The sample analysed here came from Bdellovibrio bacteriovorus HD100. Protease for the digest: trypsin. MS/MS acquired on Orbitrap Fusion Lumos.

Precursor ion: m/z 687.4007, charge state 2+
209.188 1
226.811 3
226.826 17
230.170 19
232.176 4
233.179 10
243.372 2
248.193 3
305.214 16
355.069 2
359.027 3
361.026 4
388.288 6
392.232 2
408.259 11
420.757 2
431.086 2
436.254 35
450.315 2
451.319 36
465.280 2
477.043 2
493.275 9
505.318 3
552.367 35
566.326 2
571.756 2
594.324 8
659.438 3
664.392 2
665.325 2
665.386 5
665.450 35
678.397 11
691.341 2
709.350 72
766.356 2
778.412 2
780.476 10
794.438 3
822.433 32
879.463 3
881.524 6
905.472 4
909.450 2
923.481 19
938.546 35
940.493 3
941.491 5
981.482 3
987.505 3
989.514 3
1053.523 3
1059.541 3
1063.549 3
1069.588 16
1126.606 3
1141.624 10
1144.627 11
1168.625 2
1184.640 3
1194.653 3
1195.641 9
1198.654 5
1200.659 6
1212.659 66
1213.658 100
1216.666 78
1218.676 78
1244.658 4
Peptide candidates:
1. [+304.2071]-MGTDITK[+304.2071]	99%
Modified residues: a TMTpro tag on the N-terminus and a TMTpro tag on K7; Chemical formula: C47[13C]14H106N10[15N]4O18S; Bond coverage: 6 of 6; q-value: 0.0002; Precursor neutral mass: 1372.787 Da; Order not fixed by the main ion series: none
Ions assigned: y1 451.319, y2 552.367, y3 665.450, y4 780.476, y5 881.524, y6 938.546, b1 436.254, b2 493.275, b3 594.324, b4 709.350, b5 822.433, b6 923.481, b4-H2O 691.341, b6-H2O 905.472, a1 408.259, a2 465.280, a3 566.326, a5 794.438, prec-H2O++ 678.397, whole tag 305.214